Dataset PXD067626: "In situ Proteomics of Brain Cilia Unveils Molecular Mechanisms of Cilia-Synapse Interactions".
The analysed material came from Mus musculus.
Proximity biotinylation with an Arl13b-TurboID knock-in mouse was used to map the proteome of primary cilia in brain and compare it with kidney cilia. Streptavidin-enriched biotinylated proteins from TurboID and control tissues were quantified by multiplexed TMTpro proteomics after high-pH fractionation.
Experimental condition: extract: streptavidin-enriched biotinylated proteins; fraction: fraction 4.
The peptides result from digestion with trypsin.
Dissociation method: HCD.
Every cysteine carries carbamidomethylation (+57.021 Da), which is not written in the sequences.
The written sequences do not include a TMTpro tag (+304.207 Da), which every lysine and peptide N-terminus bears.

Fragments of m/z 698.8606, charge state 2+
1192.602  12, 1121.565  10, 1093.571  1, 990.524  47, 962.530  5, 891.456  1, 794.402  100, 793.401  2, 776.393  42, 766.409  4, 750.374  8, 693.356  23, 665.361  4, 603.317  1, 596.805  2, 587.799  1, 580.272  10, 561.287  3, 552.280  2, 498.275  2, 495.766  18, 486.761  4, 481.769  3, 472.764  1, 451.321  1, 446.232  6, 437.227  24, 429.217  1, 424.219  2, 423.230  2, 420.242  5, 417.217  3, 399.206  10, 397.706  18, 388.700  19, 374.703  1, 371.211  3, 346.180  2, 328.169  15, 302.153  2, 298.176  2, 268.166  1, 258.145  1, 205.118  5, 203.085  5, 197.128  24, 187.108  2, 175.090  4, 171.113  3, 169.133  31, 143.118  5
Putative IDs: {"DCLTPVMAVS": "99%"}
Modified residues: only the fixed ones
Theoretical neutral mass: 1395.7063 Da
Mass error: +0.3 ppm
Explained intensity: 75%
Bonds covered: 8 of 9
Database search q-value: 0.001
Taxon: Mus musculus
Neutral mass: 1395.707 Da
Order not fixed by the main ion series: V9-S10
Peaks accounted for: internal-AV-CO 143.118, internal-PV-CO 169.133, internal-AV 171.113, internal-MA-CO 175.090, y2-H2O 187.108, internal-PV 197.128, internal-MA 203.085, y2 205.118, y3-H2O 258.145, internal-TPV 298.176, internal-VMA 302.153, internal-PVM 328.169, internal-PVMA 399.206, b1 420.242, internal-TPVM 429.217, internal-PVMAV 498.275, a2 552.280, b2 580.272, y6 603.317, a3 665.361, b3 693.356, a4 766.409, b4-H2O 776.393, b4 794.402, b5 891.456, a6 962.530, b6 990.524, a7 1093.571, b7 1121.565, b8 1192.602